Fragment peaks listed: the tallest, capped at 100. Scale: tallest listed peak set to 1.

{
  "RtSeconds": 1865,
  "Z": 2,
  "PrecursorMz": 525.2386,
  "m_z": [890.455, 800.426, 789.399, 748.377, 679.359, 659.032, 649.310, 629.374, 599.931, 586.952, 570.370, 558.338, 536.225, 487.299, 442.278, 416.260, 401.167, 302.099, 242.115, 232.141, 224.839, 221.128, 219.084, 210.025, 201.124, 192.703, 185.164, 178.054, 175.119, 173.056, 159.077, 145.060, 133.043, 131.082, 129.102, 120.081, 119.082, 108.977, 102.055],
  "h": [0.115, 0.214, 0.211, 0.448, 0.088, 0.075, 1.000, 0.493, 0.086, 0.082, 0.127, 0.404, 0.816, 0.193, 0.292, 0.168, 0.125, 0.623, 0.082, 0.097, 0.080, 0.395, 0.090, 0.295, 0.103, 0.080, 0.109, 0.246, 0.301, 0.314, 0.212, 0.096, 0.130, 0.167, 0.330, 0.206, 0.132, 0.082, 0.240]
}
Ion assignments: y1 (175.12) | y4 (536.23) | y5 (649.31) | y6 (748.38) | b2 (173.06) | b3 (302.10) | b4 (401.17) | a2 (145.06) | Imm-E (102.06) | Imm-C(cam) (133.04)
Best match: DGEVLSNC(cam)R
P(correct): 99%
Chemical formula: C40H68N14O17S; Monoisotopic mass: 1048.4608 Da; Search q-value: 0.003; Measured neutral mass: 1048.463 Da; Residues whose order the peaks leave open: D1-G2, S6-C8

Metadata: Peptides were produced with trypsin as the protease. Recorded with HCD fragmentation (instrument: Q Exactive).